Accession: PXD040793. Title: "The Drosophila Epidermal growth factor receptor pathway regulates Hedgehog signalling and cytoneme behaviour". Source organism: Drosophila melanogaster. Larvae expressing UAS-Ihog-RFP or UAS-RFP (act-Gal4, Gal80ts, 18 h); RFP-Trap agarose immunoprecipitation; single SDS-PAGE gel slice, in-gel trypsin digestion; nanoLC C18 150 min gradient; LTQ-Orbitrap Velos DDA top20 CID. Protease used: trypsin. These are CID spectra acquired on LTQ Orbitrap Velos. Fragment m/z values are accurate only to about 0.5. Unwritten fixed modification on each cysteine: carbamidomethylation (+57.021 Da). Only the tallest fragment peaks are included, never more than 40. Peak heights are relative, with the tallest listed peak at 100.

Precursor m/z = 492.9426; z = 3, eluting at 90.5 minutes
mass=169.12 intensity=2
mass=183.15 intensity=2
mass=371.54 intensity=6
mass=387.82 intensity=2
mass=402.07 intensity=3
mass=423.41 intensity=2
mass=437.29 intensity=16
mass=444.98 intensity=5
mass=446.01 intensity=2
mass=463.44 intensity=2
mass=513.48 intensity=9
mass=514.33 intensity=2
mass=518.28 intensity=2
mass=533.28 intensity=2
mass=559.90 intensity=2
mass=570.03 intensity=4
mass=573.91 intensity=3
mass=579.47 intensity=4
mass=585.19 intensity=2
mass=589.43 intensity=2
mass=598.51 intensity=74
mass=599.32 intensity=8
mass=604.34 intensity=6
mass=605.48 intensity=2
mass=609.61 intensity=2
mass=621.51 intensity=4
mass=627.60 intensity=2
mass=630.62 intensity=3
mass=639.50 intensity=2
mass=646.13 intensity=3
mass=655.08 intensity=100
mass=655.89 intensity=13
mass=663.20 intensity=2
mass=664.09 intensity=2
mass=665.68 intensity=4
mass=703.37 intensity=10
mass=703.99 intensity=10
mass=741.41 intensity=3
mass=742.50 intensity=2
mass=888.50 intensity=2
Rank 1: APLGLHFHASWLK (firm)
Modifications: none | Monoisotopic mass: 1475.8038 Da | Backbone bonds with an ion: 9 of 12 | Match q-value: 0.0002 | Precursor neutral mass: 1475.806 Da | Residues the ladder does not order: A9-W11, L12-K13
Annotated peaks:
mass=169.12 intensity=2 ion=none
mass=183.15 intensity=2 ion=none
mass=371.54 intensity=6 ion=y6++
mass=387.82 intensity=2 ion=none
mass=402.07 intensity=3 ion=none
mass=423.41 intensity=2 ion=none
mass=437.29 intensity=16 ion=b8++ or y11+++
mass=444.98 intensity=5 ion=y7++
mass=446.01 intensity=2 ion=none
mass=463.44 intensity=2 ion=none
mass=513.48 intensity=9 ion=y8++
mass=514.33 intensity=2 ion=none
mass=518.28 intensity=2 ion=none
mass=533.28 intensity=2 ion=none
mass=559.90 intensity=2 ion=none
mass=570.03 intensity=4 ion=y9++
mass=573.91 intensity=3 ion=none
mass=579.47 intensity=4 ion=none
mass=585.19 intensity=2 ion=none
mass=589.43 intensity=2 ion=b6
mass=598.51 intensity=74 ion=y10++
mass=599.32 intensity=8 ion=none
mass=604.34 intensity=6 ion=y5
mass=605.48 intensity=2 ion=y5 iso1
mass=609.61 intensity=2 ion=b11++
mass=621.51 intensity=4 ion=none
mass=627.60 intensity=2 ion=none
mass=630.62 intensity=3 ion=none
mass=639.50 intensity=2 ion=none
mass=646.13 intensity=3 ion=none
mass=655.08 intensity=100 ion=y11++
mass=655.89 intensity=13 ion=none
mass=663.20 intensity=2 ion=none
mass=664.09 intensity=2 ion=none
mass=665.68 intensity=4 ion=none
mass=703.37 intensity=10 ion=y12++
mass=703.99 intensity=10 ion=none
mass=741.41 intensity=3 ion=y6
mass=742.50 intensity=2 ion=y6 iso1
mass=888.50 intensity=2 ion=y7